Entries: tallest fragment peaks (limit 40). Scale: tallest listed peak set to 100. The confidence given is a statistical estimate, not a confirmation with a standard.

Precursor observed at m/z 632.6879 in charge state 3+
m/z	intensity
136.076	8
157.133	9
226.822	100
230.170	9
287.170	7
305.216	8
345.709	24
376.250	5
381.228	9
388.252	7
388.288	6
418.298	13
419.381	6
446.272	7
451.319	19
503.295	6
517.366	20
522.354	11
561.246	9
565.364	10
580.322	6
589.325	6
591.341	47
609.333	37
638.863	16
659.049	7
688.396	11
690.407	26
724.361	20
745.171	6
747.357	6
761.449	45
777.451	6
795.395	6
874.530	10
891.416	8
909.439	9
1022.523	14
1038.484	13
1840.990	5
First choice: (+304.21)-ASQVAILNAN(+0.98)YIASR - 0.99
Chemical formula: C77[13C]7H139N21[15N]2O26
Precursor error: -1.0 ppm
Explained intensity: 40%
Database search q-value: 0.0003
Measured neutral mass: 1895.042 Da
Residues the ladder does not order: S2-Q3, I12-R15
Assigned peaks: 446.27 is y4, 609.33 is y5, 724.36 is y6, 795.40 is y7, 909.44 is y8, 1022.52 is y9, 376.25 is b1, 591.34 is b3, 690.41 is b4, 761.45 is b5, 874.53 is b6, 136.08 is immonium Y, 305.22 is intact tag

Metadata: Protease: trypsin. Spectra from Orbitrap Fusion Lumos.